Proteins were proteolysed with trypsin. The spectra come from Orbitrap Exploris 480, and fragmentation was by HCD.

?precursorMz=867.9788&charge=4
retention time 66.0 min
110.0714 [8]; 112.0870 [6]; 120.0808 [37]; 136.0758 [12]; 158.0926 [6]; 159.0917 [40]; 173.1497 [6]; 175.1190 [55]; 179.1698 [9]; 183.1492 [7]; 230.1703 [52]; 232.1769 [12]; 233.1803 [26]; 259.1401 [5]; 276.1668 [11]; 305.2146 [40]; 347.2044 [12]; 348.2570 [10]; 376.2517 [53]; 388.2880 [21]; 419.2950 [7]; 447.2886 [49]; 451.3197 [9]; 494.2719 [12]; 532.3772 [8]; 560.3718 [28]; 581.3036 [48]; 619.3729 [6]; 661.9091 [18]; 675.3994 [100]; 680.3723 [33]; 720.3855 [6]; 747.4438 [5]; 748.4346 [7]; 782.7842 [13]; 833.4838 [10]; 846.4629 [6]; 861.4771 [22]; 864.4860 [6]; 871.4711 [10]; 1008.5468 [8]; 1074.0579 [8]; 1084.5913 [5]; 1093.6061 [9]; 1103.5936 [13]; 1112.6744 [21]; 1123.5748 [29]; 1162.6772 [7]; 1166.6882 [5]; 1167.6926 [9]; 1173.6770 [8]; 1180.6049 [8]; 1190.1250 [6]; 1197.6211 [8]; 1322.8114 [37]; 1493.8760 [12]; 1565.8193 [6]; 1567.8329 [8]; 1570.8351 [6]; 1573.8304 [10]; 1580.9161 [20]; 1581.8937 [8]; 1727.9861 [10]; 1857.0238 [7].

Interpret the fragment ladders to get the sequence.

The precursor ion (m/z 867.9788, charge 4+) has a neutral mass of 3467.886 Da.

y ladder, starting at 19.018 for water plus a proton, read from the C-terminus:
y1 175.1190: +156.1012 = R
y2 276.1668: +101.0478 = T
y3 347.2044: +71.0376 = A
y4 494.2719: +147.0675 = F
y5 581.3036: +87.0317 = S
y6 680.3723: +99.0687 = V
y7 1112.6744: +432.3021 = K(+304.21)
y9 1322.8114: +210.1370 = perhaps L/I + P (order unknown)
y11 1493.8760: +171.0646 = perhaps G + N (order unknown)
y12 1580.9161: +87.0401 = S
y13 1727.9861: +147.0700 = F
y14 1857.0238: +129.0377 = E
Going from the last y ion to the whole peptide (MH+): 1611.87 = a gap, left open

Reading the b ions from the N-terminus, with a proton (1.007) as the start:
b1 376.2517: +375.2444 = A with the terminal +304.21
b2 447.2886: +71.0369 = A
b3 560.3718: +113.0832 = L/I
b4 675.3994: +115.0276 = D
b5 861.4771: +186.0777 = W
b6 1008.5468: +147.0697 = F
b7 1123.5748: +115.0280 = D
b8 1180.6049: +57.0301 = G

Joining the ladders at b 1180.6049 and y 1857.0238: 432.27 = K(+304.21)

Combined: [TMTpro]-AALDWFDGK[TMTpro]EFS[171.0646][210.1370]K[TMTpro]VSFATR. These steps give only the mass of each gap. L is written for L/I.

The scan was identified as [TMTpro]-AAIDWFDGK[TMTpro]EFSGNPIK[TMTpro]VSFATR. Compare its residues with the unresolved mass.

The gap of 171.0646 is GN, calculated 171.064.
The gap of 210.1370 is PI, calculated 210.137.
The peptide's calculated mass is 3467.902 Da.

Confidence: confident, 99%
Peak labels:
112.09,imm(R-NH3)
120.08,imm(F)
158.09,y1-NH3
159.09,imm(W)
175.12,y1
259.14,y2-NH3
276.17,y2
305.21,tag ion
347.20,y3
348.26,a1
376.25,b1
419.30,a2
447.29,b2
494.27,y4
532.38,a3
560.37,b3
581.30,y5
619.37,int. GK[TMTpro]E
661.91,y9 2+
675.40,b4
680.37,y6
747.44,y11 2+
782.78,y16 3+
833.48,a5
861.48,b5
864.49,y13 2+
871.47,b10 2+
1008.55,b6
1074.06,b14 2+
1112.67,y7
1123.57,b7
1173.68,y16 2+
1180.60,b8
1322.81,y9
1493.88,y11
1580.92,y12
1727.99,y13
1857.02,y14